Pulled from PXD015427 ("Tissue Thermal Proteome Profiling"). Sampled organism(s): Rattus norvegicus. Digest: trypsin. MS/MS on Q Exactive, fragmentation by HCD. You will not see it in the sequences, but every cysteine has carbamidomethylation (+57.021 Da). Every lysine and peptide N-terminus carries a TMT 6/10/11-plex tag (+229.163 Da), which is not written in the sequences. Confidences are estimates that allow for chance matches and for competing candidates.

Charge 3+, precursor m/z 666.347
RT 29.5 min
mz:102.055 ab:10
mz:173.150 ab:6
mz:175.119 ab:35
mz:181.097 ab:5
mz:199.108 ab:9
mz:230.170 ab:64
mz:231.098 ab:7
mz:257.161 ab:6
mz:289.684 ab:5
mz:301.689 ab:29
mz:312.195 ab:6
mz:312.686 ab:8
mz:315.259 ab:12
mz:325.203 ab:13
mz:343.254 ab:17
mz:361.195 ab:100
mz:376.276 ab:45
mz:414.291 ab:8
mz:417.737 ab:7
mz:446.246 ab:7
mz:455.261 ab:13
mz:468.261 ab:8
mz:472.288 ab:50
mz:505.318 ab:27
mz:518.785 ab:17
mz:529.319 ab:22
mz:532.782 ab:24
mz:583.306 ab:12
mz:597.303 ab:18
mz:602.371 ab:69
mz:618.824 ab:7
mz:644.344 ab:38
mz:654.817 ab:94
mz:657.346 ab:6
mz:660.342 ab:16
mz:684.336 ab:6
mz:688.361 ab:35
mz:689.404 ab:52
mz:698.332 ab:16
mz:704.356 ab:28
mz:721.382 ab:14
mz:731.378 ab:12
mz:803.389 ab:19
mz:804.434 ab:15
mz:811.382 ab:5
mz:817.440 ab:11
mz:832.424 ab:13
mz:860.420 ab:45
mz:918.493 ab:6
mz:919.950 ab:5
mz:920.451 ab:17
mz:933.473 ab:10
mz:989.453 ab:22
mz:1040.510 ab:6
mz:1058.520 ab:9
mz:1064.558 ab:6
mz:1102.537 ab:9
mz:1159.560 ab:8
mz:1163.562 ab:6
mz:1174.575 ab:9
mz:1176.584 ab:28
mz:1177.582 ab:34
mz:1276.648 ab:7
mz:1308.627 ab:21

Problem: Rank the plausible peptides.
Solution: GRYDITEEDSPEK
Assignment confidence: 99%
Next best: none

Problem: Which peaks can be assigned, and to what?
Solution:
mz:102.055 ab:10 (imm. E)
mz:173.150 ab:6 (?)
mz:175.119 ab:35 (?)
mz:181.097 ab:5 (?)
mz:199.108 ab:9 (?)
mz:230.170 ab:64 (intact tag)
mz:231.098 ab:7 (int TE)
mz:257.161 ab:6 (?)
mz:289.684 ab:5 (?)
mz:301.689 ab:29 (y3++)
mz:312.195 ab:6 (?)
mz:312.686 ab:8 (?)
mz:315.259 ab:12 (?)
mz:325.203 ab:13 (?)
mz:343.254 ab:17 (?)
mz:361.195 ab:100 (b4++)
mz:376.276 ab:45 (y1+)
mz:414.291 ab:8 (?)
mz:417.737 ab:7 (b5++)
mz:446.246 ab:7 (?)
mz:455.261 ab:13 (?)
mz:468.261 ab:8 (b6++)
mz:472.288 ab:50 (?)
mz:505.318 ab:27 (y2+)
mz:518.785 ab:17 (?)
mz:529.319 ab:22 (?)
mz:532.782 ab:24 (b7++)
mz:583.306 ab:12 (?)
mz:597.303 ab:18 (b8++)
mz:602.371 ab:69 (y3+)
mz:618.824 ab:7 (?)
mz:644.344 ab:38 (?)
mz:654.817 ab:94 (b9++)
mz:657.346 ab:6 (?)
mz:660.342 ab:16 (precursor-H2O+++)
mz:684.336 ab:6 (?)
mz:688.361 ab:35 (?)
mz:689.404 ab:52 (y4+)
mz:698.332 ab:16 (b10++)
mz:704.356 ab:28 (b4-NH3+)
mz:721.382 ab:14 (b4+)
mz:731.378 ab:12 (?)
mz:803.389 ab:19 (?)
mz:804.434 ab:15 (y5+)
mz:811.382 ab:5 (b12++)
mz:817.440 ab:11 (b5-NH3+)
mz:832.424 ab:13 (?)
mz:860.420 ab:45 (?)
mz:918.493 ab:6 (b6-NH3+)
mz:919.950 ab:5 (?)
mz:920.451 ab:17 (?)
mz:933.473 ab:10 (y6+)
mz:989.453 ab:22 (?)
mz:1040.510 ab:6 (?)
mz:1058.520 ab:9 (?)
mz:1064.558 ab:6 (b7+)
mz:1102.537 ab:9 (?)
mz:1159.560 ab:8 (?)
mz:1163.562 ab:6 (y8+)
mz:1174.575 ab:9 (?)
mz:1176.584 ab:28 (b8-NH3+)
mz:1177.582 ab:34 (b8-NH3+ isotope)
mz:1276.648 ab:7 (y9+)
mz:1308.627 ab:21 (b9+)

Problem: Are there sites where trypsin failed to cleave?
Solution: 1, namely after R2.

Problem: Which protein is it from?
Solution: Phosphorylated adapter RNA export protein (Phax, Q63068), residues 208 to 220.